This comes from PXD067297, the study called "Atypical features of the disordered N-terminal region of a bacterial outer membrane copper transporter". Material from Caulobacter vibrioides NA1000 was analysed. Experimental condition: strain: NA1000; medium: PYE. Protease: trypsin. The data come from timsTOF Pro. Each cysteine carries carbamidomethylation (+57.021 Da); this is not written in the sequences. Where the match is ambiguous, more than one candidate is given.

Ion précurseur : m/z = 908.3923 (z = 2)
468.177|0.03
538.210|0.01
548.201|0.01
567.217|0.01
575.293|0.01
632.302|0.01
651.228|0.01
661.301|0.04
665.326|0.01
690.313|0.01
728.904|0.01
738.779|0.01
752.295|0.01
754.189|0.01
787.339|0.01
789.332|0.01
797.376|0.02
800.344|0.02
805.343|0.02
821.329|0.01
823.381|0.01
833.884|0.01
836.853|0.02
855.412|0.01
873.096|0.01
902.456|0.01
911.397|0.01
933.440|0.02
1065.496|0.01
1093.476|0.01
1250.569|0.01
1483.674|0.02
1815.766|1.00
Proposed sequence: TDDYAWMKDDNWQK
Posterior probability: 90%
Other contenders: none
Monoisotopic mass: 1814.7570 Da; Precursor error: +7.2 ppm; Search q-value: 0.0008; Protein: Protease II PtrB (ptrB, A0A0H3C724); Location: 58-71; Organism: Caulobacter vibrioides; Residues the ladder does not order: T1-D2, D3-Y4, N11-K14
What each peak is: y4 575.293; y5 690.313; y6 805.343; y7 933.440; y9 1250.569; y10++ 661.301; y12++ 800.344; b6 752.295; y6-H2O 787.339; b5-H2O 548.201; prec 1815.766